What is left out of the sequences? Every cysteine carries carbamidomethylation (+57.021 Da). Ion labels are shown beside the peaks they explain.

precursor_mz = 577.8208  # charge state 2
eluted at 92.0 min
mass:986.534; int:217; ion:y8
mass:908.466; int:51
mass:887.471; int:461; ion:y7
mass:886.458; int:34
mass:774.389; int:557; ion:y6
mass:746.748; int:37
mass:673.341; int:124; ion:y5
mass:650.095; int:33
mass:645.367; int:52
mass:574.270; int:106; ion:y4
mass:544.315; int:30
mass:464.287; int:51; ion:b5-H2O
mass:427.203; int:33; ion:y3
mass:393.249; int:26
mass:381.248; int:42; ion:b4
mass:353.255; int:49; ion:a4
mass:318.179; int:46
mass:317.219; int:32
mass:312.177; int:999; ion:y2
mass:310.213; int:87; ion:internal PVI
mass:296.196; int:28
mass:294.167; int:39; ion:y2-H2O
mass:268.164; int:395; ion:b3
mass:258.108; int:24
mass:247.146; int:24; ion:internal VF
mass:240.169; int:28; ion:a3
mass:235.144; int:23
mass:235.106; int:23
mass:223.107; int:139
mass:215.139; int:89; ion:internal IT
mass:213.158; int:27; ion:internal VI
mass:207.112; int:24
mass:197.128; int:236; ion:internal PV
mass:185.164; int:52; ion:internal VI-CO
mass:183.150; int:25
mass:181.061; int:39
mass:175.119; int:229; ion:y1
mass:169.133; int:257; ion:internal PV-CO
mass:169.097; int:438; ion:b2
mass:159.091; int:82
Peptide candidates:
* APVITVFDHR - 99%
Chemical formula: C53H83N15O14
Explained intensity: 86%
Bonds covered: 8 of 9
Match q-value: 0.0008
Stretches of unproven order: A1-P2

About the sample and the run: The protease here was trypsin. Measured on Orbitrap Fusion.